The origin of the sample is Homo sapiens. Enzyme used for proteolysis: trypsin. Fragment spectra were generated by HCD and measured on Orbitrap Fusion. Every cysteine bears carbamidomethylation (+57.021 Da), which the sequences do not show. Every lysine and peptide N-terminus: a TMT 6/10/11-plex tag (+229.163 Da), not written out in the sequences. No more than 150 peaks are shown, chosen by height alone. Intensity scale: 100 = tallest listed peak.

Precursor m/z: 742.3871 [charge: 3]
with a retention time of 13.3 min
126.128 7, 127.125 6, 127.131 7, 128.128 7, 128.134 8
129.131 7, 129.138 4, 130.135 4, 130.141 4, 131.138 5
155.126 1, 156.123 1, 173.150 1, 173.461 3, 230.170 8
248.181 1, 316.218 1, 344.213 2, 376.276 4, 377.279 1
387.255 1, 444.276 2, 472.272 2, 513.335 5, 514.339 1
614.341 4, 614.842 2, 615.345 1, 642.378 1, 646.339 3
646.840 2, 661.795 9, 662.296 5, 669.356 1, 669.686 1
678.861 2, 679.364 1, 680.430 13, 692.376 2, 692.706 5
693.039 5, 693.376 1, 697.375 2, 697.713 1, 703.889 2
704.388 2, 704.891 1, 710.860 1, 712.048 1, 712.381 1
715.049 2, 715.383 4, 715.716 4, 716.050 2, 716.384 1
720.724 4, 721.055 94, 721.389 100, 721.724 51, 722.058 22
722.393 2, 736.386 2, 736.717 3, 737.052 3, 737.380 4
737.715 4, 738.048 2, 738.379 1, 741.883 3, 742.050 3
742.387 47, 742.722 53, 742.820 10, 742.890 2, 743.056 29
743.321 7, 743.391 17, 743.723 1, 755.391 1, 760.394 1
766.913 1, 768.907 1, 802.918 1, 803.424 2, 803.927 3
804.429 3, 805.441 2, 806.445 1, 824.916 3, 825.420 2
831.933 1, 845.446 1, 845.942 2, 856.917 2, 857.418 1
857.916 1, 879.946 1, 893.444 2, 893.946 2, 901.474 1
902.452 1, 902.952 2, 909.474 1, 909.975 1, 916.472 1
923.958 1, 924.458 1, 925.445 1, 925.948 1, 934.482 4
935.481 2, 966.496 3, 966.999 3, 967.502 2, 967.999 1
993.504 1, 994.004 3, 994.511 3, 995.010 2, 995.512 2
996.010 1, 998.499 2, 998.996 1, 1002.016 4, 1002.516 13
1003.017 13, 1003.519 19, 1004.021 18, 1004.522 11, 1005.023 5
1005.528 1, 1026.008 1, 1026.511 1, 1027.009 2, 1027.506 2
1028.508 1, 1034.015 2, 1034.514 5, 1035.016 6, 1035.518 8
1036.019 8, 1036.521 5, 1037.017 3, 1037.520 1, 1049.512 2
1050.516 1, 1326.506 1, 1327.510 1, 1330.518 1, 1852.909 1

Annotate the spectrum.
376.276: y1
513.335: y2
642.378: y3
934.482: y5
1049.512: y6
703.889: y7 2+
803.927: y9 2+
344.213: b1
472.272: b2
646.339: b7 2+
710.860: b8 2+
856.917: b10 2+
925.445: b11 2+
916.472: y5-H2O
755.391: b5-CH4SO
316.218: a1
444.276: a2
721.055: parent-CH4SO 3+
736.386: parent-H2O 3+
736.717: parent-NH3 3+
742.387: parent 3+
230.170: cleaved tag
126.128: tag reporter
127.125: tag reporter
127.131: tag reporter
128.128: tag reporter
128.134: tag reporter
129.131: tag reporter
129.138: tag reporter
130.135: tag reporter
130.141: tag reporter
131.138: tag reporter
377.279: y1 iso1
514.339: y2 iso1
646.840: b7 2+ iso1
704.388: y7 2+ iso1
704.891: y7 2+ iso2
721.389: parent-CH4SO 3+ iso1
721.724: parent-CH4SO 3+ iso2
722.058: parent-CH4SO 3+ iso3
737.052: parent-NH3 3+ iso1
737.380: parent-NH3 3+ iso2
737.715: parent-NH3 3+ iso3
742.722: parent 3+ iso1
743.056: parent 3+ iso2
743.391: parent 3+ iso3
804.429: y9 2+ iso1
857.418: b10 2+ iso1
857.916: b10 2+ iso2
925.948: b11 2+ iso1
935.481: y5 iso1
1050.516: y6 iso1

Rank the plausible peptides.
NQM(ox)AEKDEYEHK (confident)

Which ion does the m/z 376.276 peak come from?
The ion y1 accounts for m/z 376.276: the last residue (K), charge 1+.